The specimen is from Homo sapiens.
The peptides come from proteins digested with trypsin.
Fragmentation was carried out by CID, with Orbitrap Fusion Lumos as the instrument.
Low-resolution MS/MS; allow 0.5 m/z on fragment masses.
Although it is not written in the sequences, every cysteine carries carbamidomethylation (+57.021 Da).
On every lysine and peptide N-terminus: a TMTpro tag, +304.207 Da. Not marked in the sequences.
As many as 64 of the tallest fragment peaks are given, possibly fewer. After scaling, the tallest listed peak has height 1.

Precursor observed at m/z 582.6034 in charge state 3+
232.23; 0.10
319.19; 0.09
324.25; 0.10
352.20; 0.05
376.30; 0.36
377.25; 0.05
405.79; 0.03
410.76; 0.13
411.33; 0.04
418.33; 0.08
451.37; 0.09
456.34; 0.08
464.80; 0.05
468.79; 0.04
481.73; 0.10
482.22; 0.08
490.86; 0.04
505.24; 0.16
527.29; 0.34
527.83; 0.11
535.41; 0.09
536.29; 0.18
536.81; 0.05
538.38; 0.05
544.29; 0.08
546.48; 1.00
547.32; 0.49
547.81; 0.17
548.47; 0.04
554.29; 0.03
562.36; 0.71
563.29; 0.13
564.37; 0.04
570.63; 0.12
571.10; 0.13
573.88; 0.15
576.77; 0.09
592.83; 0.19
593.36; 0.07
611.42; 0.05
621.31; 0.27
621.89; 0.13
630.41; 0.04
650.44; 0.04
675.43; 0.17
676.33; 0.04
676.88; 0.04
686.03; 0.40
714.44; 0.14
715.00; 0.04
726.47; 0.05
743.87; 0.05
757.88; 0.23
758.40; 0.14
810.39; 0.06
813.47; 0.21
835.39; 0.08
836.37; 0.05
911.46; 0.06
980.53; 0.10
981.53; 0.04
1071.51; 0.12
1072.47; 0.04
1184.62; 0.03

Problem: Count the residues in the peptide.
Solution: Number of residues: 13.

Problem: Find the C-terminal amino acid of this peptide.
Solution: It is arginine (R).

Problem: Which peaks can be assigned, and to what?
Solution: 562.36 is y6, 686.03 is b9++, 376.30 is y4, 527.29 is b6-H2O++, 621.31 is b8++, 757.88 is b11++, 592.83 is b7++, 536.29 is b6++, 675.43 is y7, 505.24 is y5, 714.44 is b10++, 563.29 is y6 isotope, 1071.51 is b6, 232.23 is y2, 535.41 is b2, 319.19 is y3, 576.77 is precursor-H2O+++, 835.39 is y8, 456.34 is b5++, 418.33 is y8++, 544.29 is y6-H2O, 810.39 is b4, 911.46 is b5, 377.25 is y4 isotope, 836.37 is y8 isotope, 650.44 is b3, 676.33 is y7 isotope, 1072.47 is b6 isotope, 468.79 is y9++, 676.88 is b9-H2O++, 1184.62 is b7

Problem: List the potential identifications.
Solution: {"MVDCTCLGEGSGR": 0.99}

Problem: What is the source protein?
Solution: Fibronectin (FN1, P02751), residues 210 to 222.

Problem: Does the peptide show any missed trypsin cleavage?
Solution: No missed cleavages.

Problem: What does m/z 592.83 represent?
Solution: m/z: 592.83 | Ion: b7++ | Description: the first 7 residues (MVDCTCL), charge 2+

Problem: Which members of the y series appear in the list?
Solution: y2, y3, y4, y5, y6, y7, y8 and y9.